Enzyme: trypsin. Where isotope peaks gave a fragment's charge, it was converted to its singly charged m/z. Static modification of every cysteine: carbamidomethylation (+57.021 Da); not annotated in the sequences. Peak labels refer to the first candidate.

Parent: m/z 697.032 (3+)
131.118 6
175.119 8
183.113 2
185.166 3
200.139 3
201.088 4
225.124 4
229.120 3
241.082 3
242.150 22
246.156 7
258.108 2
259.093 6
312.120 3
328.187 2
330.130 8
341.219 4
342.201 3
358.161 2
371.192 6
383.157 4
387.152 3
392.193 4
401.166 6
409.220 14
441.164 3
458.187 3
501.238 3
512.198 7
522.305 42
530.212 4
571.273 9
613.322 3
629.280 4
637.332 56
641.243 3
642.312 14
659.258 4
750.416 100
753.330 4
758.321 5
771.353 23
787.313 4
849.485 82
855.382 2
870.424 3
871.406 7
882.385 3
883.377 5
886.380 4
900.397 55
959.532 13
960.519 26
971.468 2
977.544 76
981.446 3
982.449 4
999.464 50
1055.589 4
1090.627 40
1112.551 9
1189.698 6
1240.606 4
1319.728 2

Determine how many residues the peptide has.
The peptide has 18 residues.

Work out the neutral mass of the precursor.
The value is 2088.074 Da, the product of (m/z − 1.00728) and 3.

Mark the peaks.
175.119: y1 +R; 246.156: y2 +A; 409.220: y3 +Y; 522.305: y4 +L; 637.332: y5 +D; 750.416: y6 +L; 849.485: y7 +V; 977.544: y8 +Q; 1090.627: y9 +L; 1189.698: y10 +V; 242.150: b2 +LQ; 371.192: b3 +E; 571.273: b5 +EA; 642.312: b6 +A; 771.353: b7 +E; 900.397: b8 +E; 999.464: b9 +V; 1112.551: b10 +L; 1240.606: b11 +Q; 392.193: y3-NH3; 959.532: y8-H2O; 960.519: y8-NH3; 225.124: b2-NH3; 882.385: b8-H2O; 883.377: b8-NH3; 981.446: b9-H2O; 971.468: a9; 201.088: internal EA; 229.120: internal EV; 241.082: internal EE-H2O; 258.108: internal QE; 259.093: internal EE; 312.120: internal EEA-H2O; 328.187: internal VLD; 330.130: internal EEA; 341.219: internal VLQ; 342.201: internal EVL; 358.161: internal EEV; 387.152: internal QEE; 401.166: internal EEAA; 458.187: internal QEEA

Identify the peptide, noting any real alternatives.
LQEEAAEEVLQVLDLYAR [secure, 99%]

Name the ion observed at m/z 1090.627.
The m/z 1090.627 peak is y9, meaning the last 9 residues (LQVLDLYAR), charge 1+.